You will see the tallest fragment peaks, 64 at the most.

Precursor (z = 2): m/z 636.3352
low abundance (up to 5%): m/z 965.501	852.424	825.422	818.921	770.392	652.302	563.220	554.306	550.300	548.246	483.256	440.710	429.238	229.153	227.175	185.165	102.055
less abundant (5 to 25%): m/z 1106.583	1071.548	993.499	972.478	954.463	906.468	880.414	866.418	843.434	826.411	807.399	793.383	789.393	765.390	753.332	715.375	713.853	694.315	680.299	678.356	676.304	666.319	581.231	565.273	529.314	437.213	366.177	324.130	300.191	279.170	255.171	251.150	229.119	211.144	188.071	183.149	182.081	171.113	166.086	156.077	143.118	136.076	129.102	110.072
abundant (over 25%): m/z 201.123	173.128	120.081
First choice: SLVEQADHILF - confident, 99%
Mods: none; Theoretical neutral mass: 1270.6558 Da; Precursor mass error: +0.1 ppm; Explained intensity: 62%; Bond coverage: 8 of 10; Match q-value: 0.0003; Protein: Antigen peptide transporter 1 (TAP1, Q03518)
Annotation: 166.086 y1 +F, 279.170 y2 +L, 529.314 y4 +HI, 715.375 y6 +AD, 843.434 y7 +Q, 972.478 y8 +E, 1071.548 y9 +V, 201.123 b2 +SL, 300.191 b3 +V, 429.238 b4 +E, 880.414 b8, 440.710 b8++, 993.499 b9 +I, 1106.583 b10 +L, 825.422 y7-H2O, 826.411 y7-NH3, 954.463 y8-H2O, 173.128 a2, 852.424 a8, 965.501 a9, 227.175 int IL, 229.119 int VE, 251.150 int HI, 324.130 int ADH, 366.177 int DHI, 437.213 int ADHI, 102.055 imm(E), 110.072 imm(H), 120.081 imm(F)

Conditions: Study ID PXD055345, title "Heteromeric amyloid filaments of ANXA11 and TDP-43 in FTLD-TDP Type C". The sample was prepared from Homo sapiens. Sample conditions: material: prefrontal cortex, sarkosyl-insoluble filament extract; clinical group: FTLD-TDP type C; extract: sarkosyl-insoluble, chymotrypsin digest; fraction: 3. The protease used was chymotrypsin. The mass spectrometer used was Q Exactive Plus, with HCD as the fragmentation method.